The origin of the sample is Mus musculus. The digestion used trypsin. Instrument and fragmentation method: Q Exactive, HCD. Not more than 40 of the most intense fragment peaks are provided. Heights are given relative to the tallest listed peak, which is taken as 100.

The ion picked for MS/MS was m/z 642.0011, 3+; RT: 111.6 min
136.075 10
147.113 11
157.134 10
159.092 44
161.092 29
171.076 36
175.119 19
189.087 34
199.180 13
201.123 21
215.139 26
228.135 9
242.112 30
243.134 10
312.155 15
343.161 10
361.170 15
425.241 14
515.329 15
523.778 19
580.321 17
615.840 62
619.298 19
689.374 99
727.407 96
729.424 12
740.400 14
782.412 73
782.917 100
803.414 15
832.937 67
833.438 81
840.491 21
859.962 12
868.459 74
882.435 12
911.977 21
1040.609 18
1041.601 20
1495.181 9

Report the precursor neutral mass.
From (m/z − 1.00728) × 3 we get 1922.981 Da.

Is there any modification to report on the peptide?
Yes, record carbamidomethylation on C15.

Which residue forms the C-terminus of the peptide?
It is arginine (R).

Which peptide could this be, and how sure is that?
TSATWFALSRIAGLC[Carbamidomethyl]NR (confident)

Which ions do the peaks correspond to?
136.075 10 ?
147.113 11 ?
157.134 10 ?
159.092 44 imm(W)
161.092 29 a(2)
171.076 36 b(2)-18
175.119 19 y(1)
189.087 34 b(2)
199.180 13 ?
201.123 21 internal LS
215.139 26 ?
228.135 9 ?
242.112 30 b(3)-18
243.134 10 ?
312.155 15 ?
343.161 10 b(4)-18
361.170 15 b(4)
425.241 14 ?
515.329 15 ?
523.778 19 y(9)^2+
580.321 17 y(10)^2+
615.840 62 y(11)^2+
619.298 19 y(5)
689.374 99 y(12)^2+
727.407 96 ?
729.424 12 ?
740.400 14 ?
782.412 73 y(13)^2+
782.917 100 y(13)^2+ iso1
803.414 15 y(7)
832.937 67 y(14)^2+
833.438 81 y(14)^2+ iso1
840.491 21 ?
859.962 12 ?
868.459 74 y(15)^2+
882.435 12 ?
911.977 21 y(16)^2+
1040.609 18 ?
1041.601 20 ?
1495.181 9 ?

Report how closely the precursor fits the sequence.
Error +1.5 ppm vs. calculated m/z 642.0001.

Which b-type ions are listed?
b2 and b4.

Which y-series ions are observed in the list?
y1, y5, y7, y9, y10, y11, y12, y13, y14, y15 and y16.

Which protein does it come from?
Sodium/potassium-transporting ATPase subunit alpha-1 (Atp1a1, Q8VDN2), residues 414 to 430.